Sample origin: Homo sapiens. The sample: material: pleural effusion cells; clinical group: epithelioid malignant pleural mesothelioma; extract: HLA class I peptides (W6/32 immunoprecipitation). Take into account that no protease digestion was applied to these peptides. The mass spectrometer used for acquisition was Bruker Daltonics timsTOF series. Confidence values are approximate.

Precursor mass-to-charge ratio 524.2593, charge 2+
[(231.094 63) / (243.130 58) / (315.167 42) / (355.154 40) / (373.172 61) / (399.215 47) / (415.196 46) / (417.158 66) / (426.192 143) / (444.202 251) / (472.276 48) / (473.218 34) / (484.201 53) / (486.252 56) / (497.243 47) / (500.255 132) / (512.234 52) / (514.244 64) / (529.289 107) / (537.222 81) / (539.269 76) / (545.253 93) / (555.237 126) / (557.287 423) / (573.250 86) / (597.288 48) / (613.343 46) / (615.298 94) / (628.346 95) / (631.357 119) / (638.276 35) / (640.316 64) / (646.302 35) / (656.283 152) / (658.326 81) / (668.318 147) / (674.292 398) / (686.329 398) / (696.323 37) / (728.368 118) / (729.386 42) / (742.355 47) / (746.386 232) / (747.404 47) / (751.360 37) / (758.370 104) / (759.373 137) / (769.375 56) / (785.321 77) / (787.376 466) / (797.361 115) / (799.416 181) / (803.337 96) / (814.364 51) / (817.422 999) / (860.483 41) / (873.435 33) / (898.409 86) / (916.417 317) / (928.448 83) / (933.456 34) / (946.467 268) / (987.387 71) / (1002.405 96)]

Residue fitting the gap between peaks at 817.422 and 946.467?
Observed difference: 129.045. Matching residue: glutamate (E). Residue mass: 129.043.

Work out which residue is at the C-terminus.
It is leucine or isoleucine (L/I).

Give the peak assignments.
631.357  y5
746.386  y6 +D
817.422  y7 +A
946.467  y8 +E
231.094  b2 +TE
417.158  b4 +AD
545.253  b5 +K
674.292  b6 +E
787.376  b7 +I
916.417  b8 +E
243.130  y2-H2O
799.416  y7-H2O
928.448  y8-H2O
656.283  b6-H2O
898.409  b8-H2O
646.302  a6
759.373  a7
315.167  int ADK
355.154  int DKE-H2O
373.172  int DKE
444.202  int EADK
486.252  int DKEI

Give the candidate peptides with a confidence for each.
#1 TEADKEIEL, 99%

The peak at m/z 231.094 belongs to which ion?
m/z 231.094 is labelled b2, which refers to the first 2 residues (TE), charge 1+.

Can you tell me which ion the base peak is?
The annotation at m/z 817.422 is y7, which stands for the last 7 residues (ADKEIEL), charge 1+.

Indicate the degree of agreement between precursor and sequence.
The m/z should be 524.2639 in theory, so the error is -8.7 ppm.